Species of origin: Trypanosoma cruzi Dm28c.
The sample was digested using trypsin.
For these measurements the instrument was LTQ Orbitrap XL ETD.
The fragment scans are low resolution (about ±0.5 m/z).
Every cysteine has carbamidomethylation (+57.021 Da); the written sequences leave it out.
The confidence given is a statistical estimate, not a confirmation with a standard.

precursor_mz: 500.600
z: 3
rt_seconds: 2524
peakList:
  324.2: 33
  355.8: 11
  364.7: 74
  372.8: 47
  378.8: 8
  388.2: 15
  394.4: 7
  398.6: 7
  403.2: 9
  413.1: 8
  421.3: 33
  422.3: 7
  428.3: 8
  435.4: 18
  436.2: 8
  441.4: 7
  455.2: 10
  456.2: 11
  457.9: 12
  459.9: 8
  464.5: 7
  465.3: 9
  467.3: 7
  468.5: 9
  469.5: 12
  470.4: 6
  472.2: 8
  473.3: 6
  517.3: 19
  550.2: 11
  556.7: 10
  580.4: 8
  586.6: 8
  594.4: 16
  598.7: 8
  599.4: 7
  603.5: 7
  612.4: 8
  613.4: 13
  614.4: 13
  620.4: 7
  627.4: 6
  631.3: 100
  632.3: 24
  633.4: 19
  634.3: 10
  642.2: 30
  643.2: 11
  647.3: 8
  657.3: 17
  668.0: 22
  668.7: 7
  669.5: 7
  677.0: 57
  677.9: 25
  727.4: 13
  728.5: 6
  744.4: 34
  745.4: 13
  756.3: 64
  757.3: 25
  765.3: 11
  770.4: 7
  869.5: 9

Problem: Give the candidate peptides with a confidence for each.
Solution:
1. YIHDAGVLNEIQK | high

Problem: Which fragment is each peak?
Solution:
  388.2 y(3)
  517.3 y(4)
  631.3 y(5)
  744.4 y(6)
  372.8 y(6)++
  612.4 y(11)++
  657.3 b(6)
  756.3 b(7)
  378.8 b(7)++
  869.5 b(8)
  435.4 b(8)++
  556.7 b(10)++
  727.4 y(6)-NH3
  613.4 b(11)++ or y(5)-H2O
  632.3 y(5) 13C
  728.5 y(6)-NH3 13C
  745.4 y(6) 13C
  757.3 b(7) 13C

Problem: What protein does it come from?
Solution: Putative retrotransposon hot spot protein (RHS,) (C4B63_250g24, A0A2V2UPC8), residues 200 to 212.